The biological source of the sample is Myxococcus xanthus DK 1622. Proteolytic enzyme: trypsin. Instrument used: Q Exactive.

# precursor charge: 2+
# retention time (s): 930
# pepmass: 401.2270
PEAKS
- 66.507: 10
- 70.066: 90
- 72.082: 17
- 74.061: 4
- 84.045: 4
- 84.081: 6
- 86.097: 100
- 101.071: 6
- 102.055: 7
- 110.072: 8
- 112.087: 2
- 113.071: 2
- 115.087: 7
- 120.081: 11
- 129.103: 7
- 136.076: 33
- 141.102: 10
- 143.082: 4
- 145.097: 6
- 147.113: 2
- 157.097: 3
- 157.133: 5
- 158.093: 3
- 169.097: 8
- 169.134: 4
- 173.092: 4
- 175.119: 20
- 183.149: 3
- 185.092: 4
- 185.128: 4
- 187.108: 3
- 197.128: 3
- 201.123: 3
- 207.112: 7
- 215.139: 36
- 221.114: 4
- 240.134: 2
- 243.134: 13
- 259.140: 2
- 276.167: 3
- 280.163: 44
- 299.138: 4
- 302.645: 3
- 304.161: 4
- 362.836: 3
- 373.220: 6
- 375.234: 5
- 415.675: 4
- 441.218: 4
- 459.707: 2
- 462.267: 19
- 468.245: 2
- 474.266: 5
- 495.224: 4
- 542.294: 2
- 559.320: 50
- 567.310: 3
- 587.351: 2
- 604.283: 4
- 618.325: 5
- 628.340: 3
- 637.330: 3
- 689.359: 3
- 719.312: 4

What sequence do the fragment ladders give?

Precursor (2+) at m/z 401.2270: neutral mass 800.439 Da.

The y-ion series, read from the C-terminus, with a start of 19.018 (water plus a proton):
y1 175.119: +156.101 = R
y2 276.167: +101.048 = T
y3 375.234: +99.067 = V
y4 462.267: +87.033 = S
y5 559.320: +97.053 = P
How far from the last y ion to MH+? 242.13 = a gap that could be E + L/I, or K + N

Result: [242.13 Da]PSVTR, incomplete where a mass is shown.

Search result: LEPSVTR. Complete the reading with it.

LE accounts for the 242.13 gap (calc. 242.127).
Peptide mass: 800.439 Da (calculated).

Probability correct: 99%
Fragment assignments: 86.097 [imm. L/I], 70.066 [imm. P], 559.320 [y5], 280.163 [y5^2+], 215.139 [a2], 175.119 [y1], 462.267 [y4], 72.082 [imm. V], 243.134 [b2], 169.097 [int(SV-H2O)], 102.055 [imm. E], 375.234 [y3], 185.092 [int(PS)], 74.061 [imm. T], 84.045 [imm. E-H2O], 201.123 [int(VT)], 157.097 [int(PS-CO)], 276.167 [y2], 158.093 [y1-NH3], 187.108 [int(SV)], 542.294 [y5-NH3], 259.140 [y2-NH3], 112.087 [imm. R-NH3]